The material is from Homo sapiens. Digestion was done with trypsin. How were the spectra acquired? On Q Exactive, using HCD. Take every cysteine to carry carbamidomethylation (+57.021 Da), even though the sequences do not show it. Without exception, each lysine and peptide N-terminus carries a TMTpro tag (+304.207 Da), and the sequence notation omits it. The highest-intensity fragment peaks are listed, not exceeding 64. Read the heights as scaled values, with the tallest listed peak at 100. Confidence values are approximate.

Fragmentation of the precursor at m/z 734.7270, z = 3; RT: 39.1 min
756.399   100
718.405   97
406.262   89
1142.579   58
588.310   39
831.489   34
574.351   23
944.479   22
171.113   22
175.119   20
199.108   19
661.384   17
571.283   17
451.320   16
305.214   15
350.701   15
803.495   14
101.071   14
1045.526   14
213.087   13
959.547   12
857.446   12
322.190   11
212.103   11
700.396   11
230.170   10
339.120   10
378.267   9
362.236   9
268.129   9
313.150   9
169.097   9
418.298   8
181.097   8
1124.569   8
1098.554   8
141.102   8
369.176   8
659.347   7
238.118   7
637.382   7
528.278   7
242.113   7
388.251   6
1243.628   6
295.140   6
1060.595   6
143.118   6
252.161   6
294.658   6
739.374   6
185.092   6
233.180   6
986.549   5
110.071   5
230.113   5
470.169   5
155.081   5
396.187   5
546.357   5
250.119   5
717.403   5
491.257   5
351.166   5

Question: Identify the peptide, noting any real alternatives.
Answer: TPASGLQTPTSTPAPGSATR
Certainty: 99%
Also possible: -

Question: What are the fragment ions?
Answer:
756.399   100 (y8)
718.405   97 (b5)
406.262   89 (b1)
1142.579   58 (y12)
588.310   39 (y6)
831.489   34 (b6)
574.351   23 (b3)
944.479   22 (y10)
171.113   22 (internal GL)
175.119   20 (y1)
199.108   19 (internal TP)
661.384   17 (b4)
571.283   17 (y6-NH3)
451.320   16 (unassigned)
305.214   15 (whole tag)
350.701   15 (unassigned)
803.495   14 (a6)
101.071   14 (imm Q)
1045.526   14 (y11)
213.087   13 (unassigned)
959.547   12 (b7)
857.446   12 (y9)
322.190   11 (unassigned)
212.103   11 (internal QT-H2O)
700.396   11 (b5-H2O)
230.170   10 (unassigned)
339.120   10 (unassigned)
378.267   9 (a1)
362.236   9 (unassigned)
268.129   9 (unassigned)
313.150   9 (internal PASG)
169.097   9 (internal PA)
418.298   8 (unassigned)
181.097   8 (internal TP-H2O)
1124.569   8 (y12-H2O)
1098.554   8 (unassigned)
141.102   8 (internal PA-CO)
369.176   8 (unassigned)
659.347   7 (y7)
238.118   7 (unassigned)
637.382   7 (unassigned)
528.278   7 (unassigned)
242.113   7 (internal PGS)
388.251   6 (unassigned)
1243.628   6 (y13)
295.140   6 (unassigned)
1060.595   6 (b8)
143.118   6 (internal GL-CO)
252.161   6 (unassigned)
294.658   6 (y6++)
739.374   6 (y8-NH3)
185.092   6 (unassigned)
233.180   6 (unassigned)
986.549   5 (unassigned)
110.071   5 (unassigned)
230.113   5 (internal QT)
470.169   5 (unassigned)
155.081   5 (internal PG)
396.187   5 (unassigned)
546.357   5 (a3)
250.119   5 (unassigned)
717.403   5 (unassigned)
491.257   5 (y5)
351.166   5 (unassigned)

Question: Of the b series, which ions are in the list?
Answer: b1, b3, b4, b5, b6, b7 and b8.

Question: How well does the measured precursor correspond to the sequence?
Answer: Calculated m/z: 734.7277; error: -1.0 ppm.